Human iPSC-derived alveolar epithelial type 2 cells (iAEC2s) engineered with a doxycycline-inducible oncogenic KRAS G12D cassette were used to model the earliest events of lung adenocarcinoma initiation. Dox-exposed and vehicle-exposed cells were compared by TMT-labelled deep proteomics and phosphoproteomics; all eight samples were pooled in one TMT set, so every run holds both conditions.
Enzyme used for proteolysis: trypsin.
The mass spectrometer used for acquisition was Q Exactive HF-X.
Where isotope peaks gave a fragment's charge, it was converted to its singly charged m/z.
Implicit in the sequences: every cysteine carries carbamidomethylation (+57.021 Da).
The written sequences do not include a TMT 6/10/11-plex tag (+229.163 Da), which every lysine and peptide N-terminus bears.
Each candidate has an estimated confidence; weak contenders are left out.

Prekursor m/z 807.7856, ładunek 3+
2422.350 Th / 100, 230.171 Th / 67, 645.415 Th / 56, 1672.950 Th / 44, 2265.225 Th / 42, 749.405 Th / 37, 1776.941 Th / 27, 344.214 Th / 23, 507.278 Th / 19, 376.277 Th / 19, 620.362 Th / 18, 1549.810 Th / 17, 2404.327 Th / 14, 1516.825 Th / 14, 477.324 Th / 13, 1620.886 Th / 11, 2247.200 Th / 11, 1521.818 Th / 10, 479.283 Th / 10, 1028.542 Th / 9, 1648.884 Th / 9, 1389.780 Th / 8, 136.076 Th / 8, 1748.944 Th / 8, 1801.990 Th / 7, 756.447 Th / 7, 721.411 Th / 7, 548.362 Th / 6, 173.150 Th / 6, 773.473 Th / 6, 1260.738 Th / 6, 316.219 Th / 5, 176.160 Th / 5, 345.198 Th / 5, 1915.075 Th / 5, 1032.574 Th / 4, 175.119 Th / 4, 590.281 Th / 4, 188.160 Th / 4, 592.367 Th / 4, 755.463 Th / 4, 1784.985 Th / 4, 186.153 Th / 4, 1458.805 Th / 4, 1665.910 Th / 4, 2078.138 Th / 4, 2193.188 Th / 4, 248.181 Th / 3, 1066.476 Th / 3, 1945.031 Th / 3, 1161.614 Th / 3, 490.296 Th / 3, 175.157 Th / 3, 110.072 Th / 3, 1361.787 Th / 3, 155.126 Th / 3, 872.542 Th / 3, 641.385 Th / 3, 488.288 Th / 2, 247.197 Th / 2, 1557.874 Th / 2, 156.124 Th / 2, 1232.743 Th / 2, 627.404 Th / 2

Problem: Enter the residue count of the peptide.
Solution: Peptide length = 15 residues.

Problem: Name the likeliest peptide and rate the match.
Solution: NYLEPGKECVQPATK
P(correct): 99%

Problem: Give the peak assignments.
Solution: Imm-Y at 136.08, intact tag at 230.17, a1 at 316.22, b1 at 344.21, y1 at 376.28, y2 at 477.32, a2 at 479.28, b2 at 507.28, y3 at 548.36, a3 at 592.37, b3 at 620.36, y4-H2O at 627.40, internal EPGK at 641.39, y4 at 645.42, a4 at 721.41, b4 at 749.41, y5-H2O at 755.46, y5-NH3 at 756.45, y5 at 773.47, y6 at 872.54, y7 at 1032.57, y8 at 1161.61, a7 at 1232.74, b7 at 1260.74, a8 at 1361.79, b8 at 1389.78, a9 at 1521.82, b9 at 1549.81, y10-H2O at 1557.87, a10 at 1620.89, b10 at 1648.88, y11 at 1672.95, a11 at 1748.94, b11 at 1776.94, y12 at 1801.99, y13 at 1915.08, b13 at 1945.03, y14 at 2078.14